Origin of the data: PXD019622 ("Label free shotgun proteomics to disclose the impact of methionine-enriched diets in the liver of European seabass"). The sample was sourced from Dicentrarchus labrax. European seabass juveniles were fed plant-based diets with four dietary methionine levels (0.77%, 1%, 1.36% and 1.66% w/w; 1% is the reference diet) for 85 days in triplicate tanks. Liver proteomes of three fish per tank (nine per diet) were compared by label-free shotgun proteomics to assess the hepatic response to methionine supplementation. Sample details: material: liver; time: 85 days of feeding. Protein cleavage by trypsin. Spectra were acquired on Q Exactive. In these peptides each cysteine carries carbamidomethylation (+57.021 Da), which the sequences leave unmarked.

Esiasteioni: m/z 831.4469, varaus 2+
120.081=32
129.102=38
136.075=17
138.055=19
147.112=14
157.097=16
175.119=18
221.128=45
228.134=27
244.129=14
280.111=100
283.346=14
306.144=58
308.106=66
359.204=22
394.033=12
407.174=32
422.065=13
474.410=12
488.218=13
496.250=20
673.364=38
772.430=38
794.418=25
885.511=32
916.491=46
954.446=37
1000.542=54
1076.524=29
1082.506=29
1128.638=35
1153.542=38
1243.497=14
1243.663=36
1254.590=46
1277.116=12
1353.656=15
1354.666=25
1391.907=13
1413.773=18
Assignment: TFGLDKDLVTNVSPR
Reliability: secure, 99%
Alternative assignments: -
Modifications: none | Monoisotopic mass: 1660.8784 Da | Share of listed intensity explained: 36% | Backbone bonds with an ion: 10 of 14 | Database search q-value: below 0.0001 | Source protein: Dihydropyrimidine dehydrogenase [NADP(+)] (dpydb, A0A8C4DAH5) | Organism: Dicentrarchus labrax | Order taken from the database: T1-F2, T10-V12, S13-P14
Assignments: 306.144: b3, 1000.542: y9, 221.128: a2, 673.364: y6, 772.430: y7, 1243.663: y11, 1128.638: y10, 885.511: y8, 120.081: immonium F, 359.204: y3, 1413.773: y13, 175.119: y1